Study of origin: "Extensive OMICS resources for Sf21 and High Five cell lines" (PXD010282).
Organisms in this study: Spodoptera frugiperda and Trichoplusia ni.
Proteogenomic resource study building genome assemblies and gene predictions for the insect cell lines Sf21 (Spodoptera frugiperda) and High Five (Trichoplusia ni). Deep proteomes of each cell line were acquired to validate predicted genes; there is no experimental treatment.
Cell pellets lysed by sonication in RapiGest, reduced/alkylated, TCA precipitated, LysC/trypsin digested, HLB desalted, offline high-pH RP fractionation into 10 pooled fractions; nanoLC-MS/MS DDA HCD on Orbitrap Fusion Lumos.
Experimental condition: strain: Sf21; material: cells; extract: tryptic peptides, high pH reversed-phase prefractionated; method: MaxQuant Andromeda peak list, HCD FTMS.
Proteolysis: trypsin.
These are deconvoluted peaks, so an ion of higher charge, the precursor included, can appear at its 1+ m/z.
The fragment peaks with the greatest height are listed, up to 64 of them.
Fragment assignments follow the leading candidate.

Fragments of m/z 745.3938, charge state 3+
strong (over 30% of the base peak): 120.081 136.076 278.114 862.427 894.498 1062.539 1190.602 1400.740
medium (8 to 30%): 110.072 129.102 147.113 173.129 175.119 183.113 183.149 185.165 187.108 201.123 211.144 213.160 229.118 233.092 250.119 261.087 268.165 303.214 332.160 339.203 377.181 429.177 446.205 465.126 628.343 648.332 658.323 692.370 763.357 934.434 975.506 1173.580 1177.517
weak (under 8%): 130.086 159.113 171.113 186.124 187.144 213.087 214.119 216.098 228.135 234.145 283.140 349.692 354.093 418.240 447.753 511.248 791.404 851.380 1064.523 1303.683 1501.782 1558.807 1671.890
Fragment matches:
147.11	y1
303.21	y2
418.24	y3
648.33	y5
763.36	y6
862.43	y7
975.51	y8
1062.54	y9
1190.60	y10
1303.68	y11
1400.74	y12
1501.78	y13
1558.81	y14
1671.89	y15
278.11	b2
377.18	b3
129.10	y1-H2O
130.09	y1-NH3
1173.58	y10-NH3
261.09	b2-NH3
446.21	b4-H2O
250.12	a2
159.11	internal-VS-CO
171.11	internal-LG
173.13	internal-SI-CO
183.11	internal-SI-H2O
183.15	internal-PI-CO
185.17	internal-VL-CO
186.12	internal-NV-CO
187.11	internal-VS
201.12	internal-SI
211.14	internal-PI
213.16	internal-VL
214.12	internal-NV
216.10	internal-QS
339.20	internal-PIQ
136.08	Y immonium
Best candidate: YNVSVLGTPIQSIVDTEDRK - high, 99%
Mods: none
Formula: C97H160N26O34
Precursor mass error: +0.2 ppm
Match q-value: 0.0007
Neutral mass: 2233.160 Da
Residues the ladder does not order: Y1-N2, S4-V5, T16-E17